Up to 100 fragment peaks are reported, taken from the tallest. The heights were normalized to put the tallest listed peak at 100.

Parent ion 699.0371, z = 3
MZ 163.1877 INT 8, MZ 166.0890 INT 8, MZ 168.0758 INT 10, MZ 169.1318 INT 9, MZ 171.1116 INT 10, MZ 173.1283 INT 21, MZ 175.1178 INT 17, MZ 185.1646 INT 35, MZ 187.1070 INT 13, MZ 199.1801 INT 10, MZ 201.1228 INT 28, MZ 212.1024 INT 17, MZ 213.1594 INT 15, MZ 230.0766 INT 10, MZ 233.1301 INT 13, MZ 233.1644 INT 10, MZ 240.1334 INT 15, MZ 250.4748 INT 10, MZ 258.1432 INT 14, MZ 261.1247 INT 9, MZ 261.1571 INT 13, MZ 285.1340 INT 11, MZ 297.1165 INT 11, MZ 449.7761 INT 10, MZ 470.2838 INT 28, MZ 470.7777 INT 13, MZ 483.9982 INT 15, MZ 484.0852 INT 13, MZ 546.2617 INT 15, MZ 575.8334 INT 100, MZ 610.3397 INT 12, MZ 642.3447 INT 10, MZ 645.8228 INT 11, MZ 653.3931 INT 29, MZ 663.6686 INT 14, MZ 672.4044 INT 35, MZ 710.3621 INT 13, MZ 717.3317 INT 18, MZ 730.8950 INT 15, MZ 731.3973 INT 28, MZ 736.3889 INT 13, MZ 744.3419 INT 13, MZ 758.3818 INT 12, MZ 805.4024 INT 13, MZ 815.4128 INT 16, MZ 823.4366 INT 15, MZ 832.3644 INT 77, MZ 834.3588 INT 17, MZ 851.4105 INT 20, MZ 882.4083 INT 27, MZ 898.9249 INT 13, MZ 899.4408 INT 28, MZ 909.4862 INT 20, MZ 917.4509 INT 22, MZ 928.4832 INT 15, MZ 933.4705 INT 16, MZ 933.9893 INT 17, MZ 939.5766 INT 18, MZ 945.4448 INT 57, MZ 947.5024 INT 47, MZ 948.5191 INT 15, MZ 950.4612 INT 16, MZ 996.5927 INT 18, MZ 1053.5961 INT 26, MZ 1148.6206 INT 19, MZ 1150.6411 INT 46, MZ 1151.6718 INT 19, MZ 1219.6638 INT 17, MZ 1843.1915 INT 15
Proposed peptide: FHDGFIDIPGGPGLGIQLNK
P(correct): 90%
Molecular formula: C97H147N25O27
Monoisotopic mass: 2094.0898 Da
Precursor error: -0.2 ppm
Share of listed intensity explained: 36%
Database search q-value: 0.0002
Observed mass: 2094.089 Da
Interpreted peaks: 575.83 -> y12(2+) | 832.36 -> b7 | 945.44 -> b8 | 1150.64 -> y12 | 672.40 -> y6 | 470.28 -> y9(2+) | 1053.60 -> y11 | 917.45 -> a8 | 717.33 -> b6 | 939.58 -> y9 | 996.59 -> y10 | 212.10 -> internal PGG | 261.16 -> y2 | 285.13 -> b2

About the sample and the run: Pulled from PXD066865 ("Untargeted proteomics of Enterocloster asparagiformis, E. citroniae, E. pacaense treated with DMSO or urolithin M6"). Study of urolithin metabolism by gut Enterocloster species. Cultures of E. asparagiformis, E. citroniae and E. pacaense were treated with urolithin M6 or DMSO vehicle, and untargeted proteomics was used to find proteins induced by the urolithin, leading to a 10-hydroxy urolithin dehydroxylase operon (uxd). Experimental condition: material: cell lysate; treatment: vehicle (DMSO); time: 4 h. Digest: trypsin. The mass spectrometer used for acquisition was Orbitrap Fusion.